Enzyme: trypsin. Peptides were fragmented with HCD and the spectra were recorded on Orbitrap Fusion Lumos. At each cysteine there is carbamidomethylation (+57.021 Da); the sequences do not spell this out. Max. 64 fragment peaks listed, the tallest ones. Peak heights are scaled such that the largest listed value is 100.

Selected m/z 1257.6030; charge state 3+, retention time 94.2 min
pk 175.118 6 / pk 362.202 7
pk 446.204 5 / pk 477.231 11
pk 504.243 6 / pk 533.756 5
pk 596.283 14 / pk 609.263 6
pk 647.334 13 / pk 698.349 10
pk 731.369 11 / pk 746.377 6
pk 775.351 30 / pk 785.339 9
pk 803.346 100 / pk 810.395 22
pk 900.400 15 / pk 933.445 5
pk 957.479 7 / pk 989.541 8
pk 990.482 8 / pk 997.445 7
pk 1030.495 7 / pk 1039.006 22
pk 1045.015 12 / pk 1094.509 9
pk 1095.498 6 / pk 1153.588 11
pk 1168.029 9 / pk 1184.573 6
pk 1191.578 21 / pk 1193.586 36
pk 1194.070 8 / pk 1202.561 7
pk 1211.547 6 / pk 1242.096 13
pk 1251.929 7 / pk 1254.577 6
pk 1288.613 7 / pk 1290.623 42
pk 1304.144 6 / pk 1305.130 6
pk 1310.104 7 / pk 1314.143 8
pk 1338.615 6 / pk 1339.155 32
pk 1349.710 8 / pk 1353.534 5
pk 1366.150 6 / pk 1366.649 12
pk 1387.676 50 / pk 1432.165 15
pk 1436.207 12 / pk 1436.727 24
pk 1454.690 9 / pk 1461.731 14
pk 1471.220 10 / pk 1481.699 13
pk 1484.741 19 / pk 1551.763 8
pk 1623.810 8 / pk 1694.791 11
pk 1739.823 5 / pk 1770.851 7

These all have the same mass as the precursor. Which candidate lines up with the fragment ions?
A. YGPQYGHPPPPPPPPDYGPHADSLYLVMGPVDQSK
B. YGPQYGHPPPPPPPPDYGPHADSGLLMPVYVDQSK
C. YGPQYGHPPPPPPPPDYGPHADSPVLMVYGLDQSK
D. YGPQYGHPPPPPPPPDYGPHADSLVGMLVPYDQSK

Candidate C. The number of matched b and y ions is 26 for A, 27 for B, 29 for C and 26 for D.

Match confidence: very high, 99%
Marked peaks: 803.346 (b7) | 1387.676 (y26^2) | 1290.623 (y24^2) | 1193.586 (y22^2) | 1339.155 (y25^2) | 775.351 (a7) | 1436.727 (y13) | 1039.006 (y19^2) | 810.395 (y7) | 1484.741 (y28^2) | 900.400 (b8) | 596.283 (b11^2) | 647.334 (y6) | 1242.096 (y23^2) | 1366.649 (b26^2 iso1) | 1436.207 (y27^2) | 1694.791 (b16) | 1153.588 (y10) | 477.231 (y4) | 785.339 (b7-18) | 1094.509 (b10) | 1168.029 (b22^2) | 1551.763 (y14) | 1349.710 (y12) | 997.445 (b9) | 1288.613 (b12) | 362.202 (y3) | 1030.495 (y19-17^2) | 1251.929 (precursor-17^3) | 957.479 (y18^2) | 1366.150 (b26^2) | 1211.547 (b23^2) | 1184.573 (y22-18^2) | 609.263 (b5) | 504.243 (PPPPD internal) | 446.204 (b4)